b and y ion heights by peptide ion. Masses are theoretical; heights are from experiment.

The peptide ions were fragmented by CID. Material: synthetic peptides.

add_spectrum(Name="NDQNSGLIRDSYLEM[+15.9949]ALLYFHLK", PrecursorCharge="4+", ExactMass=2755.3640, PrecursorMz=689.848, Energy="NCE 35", peakList={230.077: (3, "b2"), 260.197: (1, "y2"), 272.666: (1, "y4²⁺"), 274.162: (1, "y6³⁺"), 311.857: (1, "y7³⁺"), 354.197: (1, "y5²⁺"), 358.136: (3, "b3"), 397.256: (2, "y3"), 467.281: (3, "y7²⁺"), 472.179: (2, "b4"), 499.754: (1, "b9²⁺"), 502.800: (2, "y8²⁺"), 519.611: (1, "y12³⁺"), 544.324: (7, "y4"), 557.268: (2, "b10²⁺"), 559.211: (7, "b5"), 576.318: (4, "y9²⁺"), 600.784: (2, "b11²⁺"), 616.232: (2, "b6"), 638.998: (7, "y15³⁺"), 640.839: (7, "y10²⁺"), 682.315: (1, "b12²⁺"), 697.381: (1, "y11²⁺"), 707.388: (10, "y5"), 714.387: (5, "y17³⁺"), 729.316: (1, "b7"), 733.394: (16, "y18³⁺"), 738.857: (4, "b13²⁺"), 762.405: (30, "y19³⁺"), 778.913: (6, "y12²⁺"), 803.379: (2, "b14²⁺"), 820.472: (16, "y6"), 822.429: (4, "y13²⁺"), 833.065: (1, "b21³⁺"), 843.105: (100, "y21³⁺"), 876.896: (4, "b15²⁺"), 881.448: (21, "y22³⁺"), 912.415: (9, "b16²⁺"), 933.556: (3, "y7"), 968.957: (4, "b17²⁺"), 998.501: (1, "b9"), 1004.593: (2, "y8"), 1025.499: (4, "b18²⁺"), 1099.588: (1, "y18²⁺"), 1107.031: (1, "b19²⁺"), 1113.528: (1, "b10"), 1143.104: (1, "y19²⁺"), 1151.628: (1, "y9"), 1200.125: (1, "y20²⁺"), 1200.560: (1, "b11"), 1280.671: (1, "y10"), 1605.750: (1, "b14")})

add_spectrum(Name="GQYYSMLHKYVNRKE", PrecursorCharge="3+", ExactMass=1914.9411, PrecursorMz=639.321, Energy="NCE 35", peakList={186.087: (1, "b2"), 276.155: (1, "y2"), 323.188: (1, "y5²⁺"), 349.151: (3, "b3"), 404.719: (1, "y6²⁺"), 432.257: (1, "y3"), 468.767: (2, "y7²⁺"), 512.214: (1, "b4"), 537.296: (2, "y8²⁺"), 546.299: (2, "y4"), 554.766: (1, "b9²⁺"), 593.838: (4, "y9²⁺"), 599.246: (1, "b5"), 645.368: (1, "y5"), 659.358: (2, "y10²⁺"), 685.832: (1, "b11²⁺"), 702.874: (11, "y11²⁺"), 730.286: (1, "b6"), 784.406: (47, "y12²⁺"), 808.431: (3, "y6"), 820.904: (1, "b13²⁺"), 843.371: (1, "b7"), 865.938: (100, "y13²⁺"), 884.951: (1, "b14²⁺"), 936.526: (1, "y7"), 980.429: (1, "b8"), 1073.585: (1, "y8"), 1108.524: (1, "b9"), 1186.669: (1, "y9")})

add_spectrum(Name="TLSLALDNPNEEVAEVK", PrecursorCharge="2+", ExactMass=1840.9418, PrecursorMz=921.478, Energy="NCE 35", peakList={302.171: (3, "b3"), 375.224: (6, "y3"), 415.255: (1, "b4"), 446.261: (18, "y4"), 459.232: (2, "y8²⁺"), 486.292: (9, "b5"), 507.759: (1, "y9²⁺"), 545.329: (12, "y5"), 599.376: (12, "b6"), 622.294: (1, "y11²⁺"), 674.372: (14, "y6"), 678.836: (7, "y12²⁺"), 714.354: (30, "y13²⁺"), 714.403: (30, "b7"), 770.896: (12, "y14²⁺"), 803.415: (12, "y7"), 814.412: (23, "y15²⁺"), 828.446: (25, "b8"), 925.499: (1, "b9"), 1014.510: (100, "y9"), 1039.542: (1, "b10"), 1128.553: (84, "y10"), 1168.584: (8, "b11"), 1243.580: (79, "y11"), 1297.627: (7, "b12"), 1356.664: (53, "y12"), 1396.695: (12, "b13"), 1427.701: (21, "y13"), 1467.733: (5, "b14"), 1540.785: (2, "y14"), 1596.775: (9, "b15"), 1627.817: (1, "y15"), 1695.844: (8, "b16"), 1740.901: (1, "y16")})

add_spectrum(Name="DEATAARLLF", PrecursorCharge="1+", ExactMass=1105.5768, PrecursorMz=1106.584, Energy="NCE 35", peakList={316.114: (1, "b3"), 392.254: (1, "y3"), 417.162: (1, "b4"), 488.199: (1, "b5"), 548.355: (1, "y4"), 559.236: (1, "b6"), 619.393: (1, "y5"), 690.430: (3, "y6"), 715.337: (14, "b7"), 791.477: (2, "y7"), 828.421: (5, "b8"), 862.515: (46, "y8"), 941.505: (16, "b9"), 991.557: (100, "y9")})

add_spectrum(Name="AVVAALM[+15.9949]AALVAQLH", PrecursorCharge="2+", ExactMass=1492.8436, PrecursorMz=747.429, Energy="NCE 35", peakList={269.161: (8, "y2"), 270.181: (2, "b3"), 341.218: (3, "b4"), 376.227: (1, "y7²⁺"), 397.219: (25, "y3"), 412.255: (6, "b5"), 468.257: (90, "y4"), 485.263: (1, "y9²⁺"), 525.340: (7, "b6"), 541.805: (1, "y10²⁺"), 567.325: (50, "y5"), 577.324: (1, "y11²⁺"), 612.842: (6, "y12²⁺"), 662.376: (13, "y13²⁺"), 672.375: (12, "b7"), 680.409: (36, "y6"), 711.911: (2, "y14²⁺"), 751.446: (1, "y7"), 814.449: (30, "b9"), 822.483: (15, "y8"), 927.533: (55, "b10"), 969.519: (19, "y9"), 1026.602: (100, "b11"), 1082.603: (16, "y10"), 1097.639: (53, "b12"), 1153.640: (8, "y11"), 1224.677: (6, "y12"), 1225.697: (6, "b13"), 1323.745: (1, "y13"), 1338.781: (11, "b14")})

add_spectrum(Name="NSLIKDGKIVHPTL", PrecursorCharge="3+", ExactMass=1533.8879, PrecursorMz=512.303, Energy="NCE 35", peakList={202.082: (5, "b2"), 233.150: (3, "y2"), 234.134: (1, "y4²⁺"), 315.166: (11, "b3"), 330.202: (36, "y3"), 336.190: (1, "b6²⁺"), 340.211: (2, "y6²⁺"), 404.258: (1, "y7²⁺"), 428.250: (6, "b4"), 432.769: (100, "y8²⁺"), 467.261: (8, "y4"), 485.290: (9, "b9²⁺"), 490.282: (6, "y9²⁺"), 534.824: (2, "b10²⁺"), 554.330: (6, "y10²⁺"), 556.345: (2, "b5"), 566.330: (7, "y5"), 603.354: (88, "b11²⁺"), 610.872: (33, "y11²⁺"), 651.880: (3, "b12²⁺"), 667.414: (50, "y12²⁺"), 671.372: (73, "b6"), 679.414: (14, "y6"), 702.404: (11, "b13²⁺"), 710.930: (16, "y13²⁺"), 728.394: (1, "b7"), 807.509: (1, "y7"), 856.489: (2, "b8"), 864.530: (1, "y8"), 969.573: (1, "b9"), 979.557: (1, "y9"), 1068.641: (1, "b10"), 1107.652: (1, "y10"), 1205.700: (1, "b11")})

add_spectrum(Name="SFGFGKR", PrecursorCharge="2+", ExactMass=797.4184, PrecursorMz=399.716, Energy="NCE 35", peakList={175.119: (4, "y1"), 235.108: (17, "b2"), 254.156: (1, "y4²⁺"), 282.666: (35, "y5²⁺"), 292.129: (8, "b3"), 303.214: (1, "y2"), 312.661: (1, "b6²⁺"), 356.200: (20, "y6²⁺"), 360.235: (17, "y3"), 439.198: (1, "b4"), 496.219: (1, "b5"), 507.304: (10, "y4"), 564.325: (100, "y5"), 624.314: (1, "b6"), 711.394: (1, "y6")})

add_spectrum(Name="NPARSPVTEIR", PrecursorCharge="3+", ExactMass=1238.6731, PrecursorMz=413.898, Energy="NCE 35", peakList={144.605: (1, "y2²⁺"), 175.119: (3, "y1"), 209.126: (1, "y3²⁺"), 212.103: (7, "b2"), 259.650: (35, "y4²⁺"), 263.640: (2, "b5²⁺"), 283.140: (2, "b3"), 288.203: (28, "y2"), 309.184: (1, "y5²⁺"), 312.167: (1, "b6²⁺"), 357.711: (8, "y6²⁺"), 361.701: (1, "b7²⁺"), 412.225: (1, "b8²⁺"), 417.246: (8, "y3"), 439.241: (2, "b4"), 476.746: (12, "b9²⁺"), 479.277: (8, "y8²⁺"), 514.796: (36, "y9²⁺"), 518.293: (100, "y4"), 526.273: (3, "b5"), 563.322: (29, "y10²⁺"), 617.362: (5, "y5"), 623.326: (1, "b6"), 714.414: (2, "y6"), 722.394: (3, "b7"), 801.446: (1, "y7"), 823.442: (1, "b8"), 952.485: (1, "b9")})